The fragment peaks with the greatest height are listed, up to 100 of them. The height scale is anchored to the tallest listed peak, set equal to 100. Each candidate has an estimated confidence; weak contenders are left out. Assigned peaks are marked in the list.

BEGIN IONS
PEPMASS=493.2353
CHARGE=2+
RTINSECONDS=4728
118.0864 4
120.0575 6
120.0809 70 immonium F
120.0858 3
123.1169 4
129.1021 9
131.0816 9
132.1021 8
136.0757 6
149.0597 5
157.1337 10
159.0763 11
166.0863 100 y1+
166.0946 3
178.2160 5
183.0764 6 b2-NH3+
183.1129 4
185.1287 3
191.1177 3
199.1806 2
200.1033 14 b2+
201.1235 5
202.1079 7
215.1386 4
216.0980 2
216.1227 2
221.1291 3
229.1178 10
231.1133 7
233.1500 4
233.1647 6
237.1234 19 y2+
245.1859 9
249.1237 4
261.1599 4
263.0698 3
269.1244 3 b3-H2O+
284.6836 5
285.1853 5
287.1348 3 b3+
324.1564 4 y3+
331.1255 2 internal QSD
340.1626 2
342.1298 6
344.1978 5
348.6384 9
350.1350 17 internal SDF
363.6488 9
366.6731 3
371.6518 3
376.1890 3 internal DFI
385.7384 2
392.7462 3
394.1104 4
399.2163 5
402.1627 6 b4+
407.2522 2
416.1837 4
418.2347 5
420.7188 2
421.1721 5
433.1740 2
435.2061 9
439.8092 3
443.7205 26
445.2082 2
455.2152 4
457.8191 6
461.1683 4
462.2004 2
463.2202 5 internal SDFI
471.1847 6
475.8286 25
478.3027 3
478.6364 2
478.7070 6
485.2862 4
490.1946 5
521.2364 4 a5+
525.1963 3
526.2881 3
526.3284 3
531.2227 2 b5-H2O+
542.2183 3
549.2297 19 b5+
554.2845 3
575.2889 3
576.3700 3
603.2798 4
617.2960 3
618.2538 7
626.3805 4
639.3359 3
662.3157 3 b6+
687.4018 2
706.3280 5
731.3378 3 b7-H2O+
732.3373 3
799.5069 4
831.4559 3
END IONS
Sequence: AQSDFISAF - secure, 99%
Modified residues: none
Chemical formula: C45H64N10O15
Share of listed intensity explained: 41%
Backbone bonds with an ion: 7 of 8
Protein's organism: Homo sapiens
Order taken from the database: A1-Q2

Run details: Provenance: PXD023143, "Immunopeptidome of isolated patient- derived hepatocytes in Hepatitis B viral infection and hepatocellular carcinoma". The sample was sourced from Homo sapiens. Sample conditions: extract: HLA-I bound peptides (immunoprecipitation). Peptides analyzed as is, no protease digest. The fragmentation method was HCD, and the measurements were made on Orbitrap Fusion Lumos.